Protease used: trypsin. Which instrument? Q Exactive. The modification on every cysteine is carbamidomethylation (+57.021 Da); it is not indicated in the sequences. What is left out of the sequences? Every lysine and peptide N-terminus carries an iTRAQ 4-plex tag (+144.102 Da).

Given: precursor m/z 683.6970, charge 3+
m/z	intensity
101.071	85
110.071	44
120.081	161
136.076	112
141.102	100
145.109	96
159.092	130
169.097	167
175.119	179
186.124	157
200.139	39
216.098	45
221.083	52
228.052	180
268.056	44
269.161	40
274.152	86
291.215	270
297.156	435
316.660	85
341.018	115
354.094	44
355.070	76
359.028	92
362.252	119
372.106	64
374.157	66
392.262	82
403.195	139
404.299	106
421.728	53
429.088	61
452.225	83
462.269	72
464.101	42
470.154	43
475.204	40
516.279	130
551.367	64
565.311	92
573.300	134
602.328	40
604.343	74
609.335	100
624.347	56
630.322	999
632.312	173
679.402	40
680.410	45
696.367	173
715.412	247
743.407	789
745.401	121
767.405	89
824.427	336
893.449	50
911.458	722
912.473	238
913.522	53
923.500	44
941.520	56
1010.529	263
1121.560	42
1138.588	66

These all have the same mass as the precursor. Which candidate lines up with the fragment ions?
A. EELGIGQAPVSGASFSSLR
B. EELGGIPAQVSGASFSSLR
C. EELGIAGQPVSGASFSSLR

EELGGIPAQVSGASFSSLR, labeled B. Matched b and y ion counts: 13 for A, 15 for B and 12 for C.

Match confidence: secure
Peaks accounted for: 101.07 = imm(Q) | 120.08 = imm(F) | 141.10 = PA-CO internal | 145.11 = intact tag | 169.10 = PA internal | 175.12 = y1 | 216.10 = SGA internal | 274.15 = b1 | 297.16 = PAQ internal | 403.20 = b2 | 462.27 = y4 | 516.28 = b3 | 573.30 = b4 | 602.33 = a5 | 609.34 = y5 | 630.32 = b5 | 696.37 = y6 | 715.41 = a6 | 743.41 = b6 | 767.41 = y7 | 824.43 = y8 | 893.45 = y9-H2O | 911.46 = y9 | 1010.53 = y10 | 1121.56 = y11-NH3 | 1138.59 = y11